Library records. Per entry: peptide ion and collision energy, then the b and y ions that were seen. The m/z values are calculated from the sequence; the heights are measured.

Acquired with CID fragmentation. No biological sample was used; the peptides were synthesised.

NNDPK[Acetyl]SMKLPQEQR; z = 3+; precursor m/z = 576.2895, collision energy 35
229.093=9 <b2>
303.178=3 <y2>
329.169=12 <y5^2>
344.120=8 <b3>
385.711=2 <y6^2>
432.220=2 <y3>
449.759=6 <y7^2>
515.279=5 <y8^2>
535.769=6 <b9^2>
558.795=21 <y9^2>
560.279=3 <y4>
611.278=1 <b5>
643.848=2 <y10^2>
657.331=22 <y5>
692.374=100 <y11^2>
712.846=2 <b12^2>
749.888=54 <y12^2>
770.416=3 <y6>
806.909=8 <y13^2>
829.351=2 <b7>
957.446=1 <b8>
1070.530=2 <b9>

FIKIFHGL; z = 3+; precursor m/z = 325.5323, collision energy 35
132.102=2 <y1>
189.123=4 <y2>
195.131=3 <b3^2>
237.129=10 <y4^2>
261.160=7 <b2>
293.671=5 <y5^2>
357.719=65 <y6^2>
389.255=1 <b3>
393.737=5 <b6^2>
414.261=100 <y7^2>
422.247=6 <b7^2>
473.251=10 <y4>
586.335=13 <y5>

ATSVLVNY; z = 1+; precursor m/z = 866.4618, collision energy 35
296.124=10 <y2>
359.193=4 <b4>
395.193=7 <y3>
472.277=36 <b5>
508.277=30 <y4>
571.345=100 <b6>
607.345=7 <y5>
685.388=58 <b7>
694.377=10 <y6>
795.425=4 <y7>

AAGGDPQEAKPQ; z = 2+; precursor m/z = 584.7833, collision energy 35
244.129=51 <y2>
257.124=2 <b4>
372.224=30 <y3>
443.261=18 <y4>
456.725=5 <y8^2>
463.222=1 <b10^2>
469.204=2 <b6>
485.235=3 <y9^2>
511.749=14 <b11^2>
513.746=10 <y10^2>
549.265=8 <y11^2>
572.304=100 <y5>
597.263=3 <b7>
726.305=8 <b8>
797.342=58 <b9>
912.442=5 <y8>
925.437=38 <b10>
1022.490=3 <b11>
1026.485=2 <y10>

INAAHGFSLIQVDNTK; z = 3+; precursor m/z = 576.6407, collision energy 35
228.134=2 <b2>
248.160=3 <y2>
352.682=11 <y6^2>
362.203=11 <y3>
399.698=2 <b8^2>
409.224=24 <y7^2>
456.240=23 <b9^2>
465.766=3 <y8^2>
477.230=33 <y4>
507.267=2 <b5>
509.282=3 <y9^2>
512.782=34 <b10^2>
564.289=5 <b6>
626.346=24 <b12^2>
679.857=2 <y12^2>
683.859=5 <b13^2>
704.357=100 <y6>
711.357=3 <b7>
715.375=3 <y13^2>
740.881=5 <b14^2>
750.894=17 <y14^2>
791.405=4 <b15^2>
798.389=11 <b8>
807.915=8 <y15^2>
817.441=15 <y7>
911.473=50 <b9>
1024.557=15 <b10>

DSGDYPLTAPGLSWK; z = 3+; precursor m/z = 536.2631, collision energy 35
203.066=12 <b2>
260.088=4 <b3>
295.668=1 <y5^2>
333.192=2 <y2>
344.195=90 <y6^2>
375.115=10 <b4>
379.713=15 <y7^2>
420.224=6 <y3>
430.237=11 <y8^2>
486.779=6 <y9^2>
590.330=12 <y5>
616.837=25 <y11^2>
635.231=11 <b6>
674.351=17 <y12^2>
687.382=87 <y6>
702.862=100 <y13^2>
746.378=4 <y14^2>
748.315=12 <b7>
758.420=8 <y7>
849.362=12 <b8>
859.467=16 <y8>
920.400=25 <b9>
972.551=1 <y9>

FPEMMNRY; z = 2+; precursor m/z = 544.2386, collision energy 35
182.081=4 <y1>
245.128=9 <b2>
338.182=3 <y2>
374.171=7 <b3>
422.178=2 <y6^2>
452.225=11 <y3>
453.702=18 <b7^2>
470.704=100 <y7^2>
505.212=4 <b4>
583.266=17 <y4>
636.252=2 <b5>
714.306=20 <y5>
843.349=28 <y6>
906.396=5 <b7>
940.402=6 <y7>

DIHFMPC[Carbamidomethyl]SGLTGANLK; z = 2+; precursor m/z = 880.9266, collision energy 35
366.177=20 <b3>
445.277=1 <y4>
502.298=2 <y5>
513.246=33 <b4>
559.287=2 <y11^2>
603.346=5 <y6>
644.286=36 <b5>
716.430=2 <y7>
741.339=2 <b6>
751.332=1 <b14^2>
766.871=42 <y14^2>
773.452=5 <y8>
807.874=1 <b15^2>
823.413=21 <y15^2>
860.484=5 <y9>
901.370=2 <b7>
988.402=2 <b8>
1020.514=1 <y10>
1045.423=1 <b9>
1117.567=100 <y11>
1158.507=6 <b10>
1248.608=41 <y12>
1259.555=3 <b11>
1387.613=2 <b13>
1395.676=18 <y13>
1501.656=1 <b14>
1614.740=1 <b15>

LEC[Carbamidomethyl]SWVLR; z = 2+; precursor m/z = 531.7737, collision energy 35
175.119=5 <y1>
243.134=28 <b2>
288.203=13 <y2>
387.271=16 <y3>
403.165=14 <b3>
410.710=29 <y6^2>
475.232=9 <y7^2>
490.197=3 <b4>
573.351=13 <y4>
660.383=30 <y5>
676.276=4 <b5>
775.344=5 <b6>
820.413=100 <y6>
888.428=6 <b7>
949.456=5 <y7>

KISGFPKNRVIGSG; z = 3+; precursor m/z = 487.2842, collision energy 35
163.071=2 <y2>
220.093=2 <y3>
242.186=2 <b2>
315.684=1 <b6^2>
333.177=1 <y4>
386.240=2 <b4>
436.753=2 <b8^2>
464.272=17 <y9^2>
514.804=2 <b9^2>
533.308=7 <b5>
537.806=2 <y10^2>
564.338=3 <b10^2>
566.317=7 <y11^2>
588.346=2 <y6>
609.833=100 <y12^2>
620.880=13 <b11^2>
630.361=2 <b6>
649.391=8 <b12^2>
666.375=88 <y13^2>
692.907=5 <b13^2>
702.389=16 <y7>
758.456=1 <b7>
830.484=1 <y8>
927.537=5 <y9>